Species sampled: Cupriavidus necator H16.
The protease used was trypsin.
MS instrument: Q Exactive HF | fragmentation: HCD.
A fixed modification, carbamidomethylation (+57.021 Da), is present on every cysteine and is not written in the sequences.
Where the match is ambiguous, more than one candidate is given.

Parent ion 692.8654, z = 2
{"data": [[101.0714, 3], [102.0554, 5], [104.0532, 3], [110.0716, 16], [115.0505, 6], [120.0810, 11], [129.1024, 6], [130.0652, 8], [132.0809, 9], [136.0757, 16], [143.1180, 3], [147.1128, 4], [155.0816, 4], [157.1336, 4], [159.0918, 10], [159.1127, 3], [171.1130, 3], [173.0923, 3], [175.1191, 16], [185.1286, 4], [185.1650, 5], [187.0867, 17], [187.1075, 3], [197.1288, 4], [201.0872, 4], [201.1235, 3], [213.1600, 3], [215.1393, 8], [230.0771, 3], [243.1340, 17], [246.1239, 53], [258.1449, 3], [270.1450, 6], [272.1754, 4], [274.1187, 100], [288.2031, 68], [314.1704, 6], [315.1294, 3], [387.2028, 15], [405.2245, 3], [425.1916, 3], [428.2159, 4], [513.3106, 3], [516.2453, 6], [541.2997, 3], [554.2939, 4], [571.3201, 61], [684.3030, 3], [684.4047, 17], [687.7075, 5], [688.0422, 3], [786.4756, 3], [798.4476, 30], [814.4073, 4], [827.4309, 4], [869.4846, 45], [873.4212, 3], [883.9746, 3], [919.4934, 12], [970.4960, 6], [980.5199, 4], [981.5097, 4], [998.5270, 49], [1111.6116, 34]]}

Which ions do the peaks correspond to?
175.1191 y1 +R | 288.2031 y2 +I | 571.3201 y5 +PAD | 684.4047 y6 +L | 798.4476 y7 +N | 869.4846 y8 +A | 998.5270 y9 +E | 1111.6116 y10 +L | 274.1187 b2 +SW | 387.2028 b3 +L | 516.2453 b4 +E | 814.4073 b7 +ANL | 554.2939 y5-NH3 | 980.5199 y9-H2O | 981.5097 y9-NH3 | 684.3030 b6-NH3 | 246.1239 a2 | 173.0923 int(EA-CO) | 201.0872 int(EA) | 215.1393 int(LE-CO) | 243.1340 int(LE) | 314.1704 int(LEA) | 315.1294 int(EAN) | 428.2159 int(LEAN) | 102.0554 immonium E | 159.0918 immonium W

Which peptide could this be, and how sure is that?
SWLEANLPADIR (0.99)

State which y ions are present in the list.
y1, y2, y5, y6, y7, y8, y9 and y10.

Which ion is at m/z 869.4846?
m/z: 869.4846 | Ion: y8 | Description: the last 8 residues (ANLPADIR), charge 1+

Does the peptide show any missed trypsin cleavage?
None.

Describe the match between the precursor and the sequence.
Against the calculated m/z of 692.8646, the error is +1.1 ppm.